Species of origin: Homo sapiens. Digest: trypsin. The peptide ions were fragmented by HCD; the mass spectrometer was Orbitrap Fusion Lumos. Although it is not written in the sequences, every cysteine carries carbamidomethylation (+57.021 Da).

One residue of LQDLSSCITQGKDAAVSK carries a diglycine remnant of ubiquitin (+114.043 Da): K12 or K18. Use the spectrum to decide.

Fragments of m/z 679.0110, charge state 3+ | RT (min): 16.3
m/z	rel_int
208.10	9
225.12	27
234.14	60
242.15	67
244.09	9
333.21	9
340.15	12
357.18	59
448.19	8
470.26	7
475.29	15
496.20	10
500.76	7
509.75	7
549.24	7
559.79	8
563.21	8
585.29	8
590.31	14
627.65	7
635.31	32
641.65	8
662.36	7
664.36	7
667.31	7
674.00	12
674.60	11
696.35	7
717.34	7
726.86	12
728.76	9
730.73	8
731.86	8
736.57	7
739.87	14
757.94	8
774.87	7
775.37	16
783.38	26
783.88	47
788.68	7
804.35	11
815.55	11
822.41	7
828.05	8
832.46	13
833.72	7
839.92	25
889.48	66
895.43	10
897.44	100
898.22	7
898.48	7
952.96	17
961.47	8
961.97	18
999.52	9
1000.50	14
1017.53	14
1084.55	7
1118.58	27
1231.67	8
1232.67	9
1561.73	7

Fits K12, not K18: y2 at 234.14, y5 at 475.29 and y6 at 590.31. Site assignment: K12 (LQDLSSCITQGK[+114.0429]DAAVSK).

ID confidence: near certain
Peak labels:
225.12: b2-NH3
234.14: y2
242.15: b2
244.09: internal QD
333.21: y3
340.15: b3-NH3
357.18: b3
448.19: internal LSSC
470.26: b4
475.29: y5
500.76: y9-NH3++
559.79: y10++
590.31: y6
696.35: y12++
739.87: y13++
774.87: y14-NH3++
783.38: y14++
783.88: y14++ isotope
804.35: b7
832.46: y7
839.92: y15++
889.48: y8
897.44: y16++
952.96: y17-NH3++
961.47: y17++
961.97: y17++ isotope
999.52: y9-H2O
1000.50: y9-NH3
1017.53: y9
1118.58: y10
1231.67: y11
1232.67: y11 isotope